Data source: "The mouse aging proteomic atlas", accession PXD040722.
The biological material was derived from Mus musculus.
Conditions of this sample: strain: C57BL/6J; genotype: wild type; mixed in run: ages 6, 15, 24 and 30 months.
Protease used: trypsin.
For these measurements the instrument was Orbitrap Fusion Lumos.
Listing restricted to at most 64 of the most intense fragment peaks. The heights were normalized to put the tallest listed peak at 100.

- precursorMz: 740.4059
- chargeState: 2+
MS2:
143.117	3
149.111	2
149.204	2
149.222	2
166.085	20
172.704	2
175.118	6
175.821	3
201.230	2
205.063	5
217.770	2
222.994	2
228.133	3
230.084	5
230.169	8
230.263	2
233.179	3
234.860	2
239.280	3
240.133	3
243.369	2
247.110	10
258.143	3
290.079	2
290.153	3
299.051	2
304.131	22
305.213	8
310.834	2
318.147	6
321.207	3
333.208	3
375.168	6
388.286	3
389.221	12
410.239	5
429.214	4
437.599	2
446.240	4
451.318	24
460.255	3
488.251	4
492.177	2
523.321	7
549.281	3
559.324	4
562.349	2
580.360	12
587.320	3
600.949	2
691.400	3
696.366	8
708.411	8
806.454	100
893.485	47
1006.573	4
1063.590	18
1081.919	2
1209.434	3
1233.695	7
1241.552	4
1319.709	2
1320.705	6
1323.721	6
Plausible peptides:
1) VM[Oxidation]GLGLSPEEK[TMTpro] (almost certain, 99%)
Modifications: oxidation on M2 and a TMTpro tag on K11; Chemical formula: C58[13C]7H111N13[15N]2O21S; Mass error: -0.2 ppm; Bonds covered: 8 of 10; Organism: Mus musculus; Precursor neutral mass: 1478.797 Da
Peak annotations: [(451.318, "y1"), (580.360, "y2"), (806.454, "y4"), (893.485, "y5"), (1006.573, "y6"), (1063.590, "y7"), (1233.695, "y9"), (247.110, "b2"), (304.131, "b3"), (587.320, "b6"), (562.349, "y2-18"), (240.133, "b3-64"), (410.239, "b5-64"), (523.321, "b6-64"), (559.324, "a6"), (205.063, "int(M[Oxidation]G)"), (228.133, "int(GLG)"), (258.143, "int(GLS)"), (318.147, "int(M[Oxidation]GL)"), (375.168, "int(M[Oxidation]GLG)"), (305.213, "intact tag")]